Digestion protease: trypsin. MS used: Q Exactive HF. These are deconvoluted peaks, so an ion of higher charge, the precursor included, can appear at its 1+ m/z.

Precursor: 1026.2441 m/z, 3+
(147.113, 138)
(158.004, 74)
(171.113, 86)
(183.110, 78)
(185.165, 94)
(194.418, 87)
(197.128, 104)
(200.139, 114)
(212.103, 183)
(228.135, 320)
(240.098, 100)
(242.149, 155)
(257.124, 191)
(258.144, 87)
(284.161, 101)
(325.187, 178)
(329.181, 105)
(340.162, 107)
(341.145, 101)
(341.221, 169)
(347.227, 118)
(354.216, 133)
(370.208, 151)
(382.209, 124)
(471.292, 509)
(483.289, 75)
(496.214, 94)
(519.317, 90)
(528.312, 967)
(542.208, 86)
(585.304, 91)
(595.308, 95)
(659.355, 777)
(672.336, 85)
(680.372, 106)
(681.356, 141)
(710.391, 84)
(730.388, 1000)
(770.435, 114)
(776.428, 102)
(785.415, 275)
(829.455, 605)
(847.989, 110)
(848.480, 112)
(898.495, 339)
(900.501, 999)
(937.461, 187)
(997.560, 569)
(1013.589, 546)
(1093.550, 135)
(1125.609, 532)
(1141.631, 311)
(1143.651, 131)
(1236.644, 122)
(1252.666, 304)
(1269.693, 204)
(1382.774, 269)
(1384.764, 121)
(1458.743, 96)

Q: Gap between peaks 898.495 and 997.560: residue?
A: The gap equals 99.065 and corresponds to valine (V), which has a residue mass of 99.068.

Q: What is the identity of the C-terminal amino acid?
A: Lysine, i.e. K.

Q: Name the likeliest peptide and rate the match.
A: LNDSNKILVQQTLNILQQLAVAMGPNIK - 0.99

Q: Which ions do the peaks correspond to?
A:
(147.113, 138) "y1"
(158.004, 74) "?"
(171.113, 86) "AV internal"
(183.110, 78) "?"
(185.165, 94) "?"
(194.418, 87) "?"
(197.128, 104) "?"
(200.139, 114) "a2"
(212.103, 183) "PN internal"
(228.135, 320) "b2"
(240.098, 100) "?"
(242.149, 155) "LQ internal"
(257.124, 191) "QQ internal"
(258.144, 87) "?"
(284.161, 101) "?"
(325.187, 178) "PNI internal"
(329.181, 105) "TLN internal"
(340.162, 107) "?"
(341.145, 101) "?"
(341.221, 169) "?"
(347.227, 118) "?"
(354.216, 133) "?"
(370.208, 151) "LQQ internal"
(382.209, 124) "GPNI internal"
(471.292, 509) "y4"
(483.289, 75) "ILQQ internal"
(496.214, 94) "?"
(519.317, 90) "?"
(528.312, 967) "y5"
(542.208, 86) "?"
(585.304, 91) "?"
(595.308, 95) "?"
(659.355, 777) "y6"
(672.336, 85) "b6"
(680.372, 106) "?"
(681.356, 141) "?"
(710.391, 84) "?"
(730.388, 1000) "y7"
(770.435, 114) "?"
(776.428, 102) "?"
(785.415, 275) "b7"
(829.455, 605) "y8"
(847.989, 110) "b15++"
(848.480, 112) "?"
(898.495, 339) "b8"
(900.501, 999) "y9"
(937.461, 187) "?"
(997.560, 569) "b9"
(1013.589, 546) "y10"
(1093.550, 135) "?"
(1125.609, 532) "b10"
(1141.631, 311) "y11"
(1143.651, 131) "?"
(1236.644, 122) "b11-NH3"
(1252.666, 304) "y12-NH3"
(1269.693, 204) "y12"
(1382.774, 269) "y13"
(1384.764, 121) "?"
(1458.743, 96) "?"

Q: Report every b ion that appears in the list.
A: b2, b6, b7, b8, b9, b10 and b15.

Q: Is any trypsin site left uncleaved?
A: Cleavage did not occur after K6; the total is 1.

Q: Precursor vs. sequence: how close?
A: Compared with the calculated m/z (1026.2444), the error amounts to -0.3 ppm.

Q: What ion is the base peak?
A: The signal at m/z 730.388 is annotated y7: the last 7 residues (AMGPNIK), charge 1+.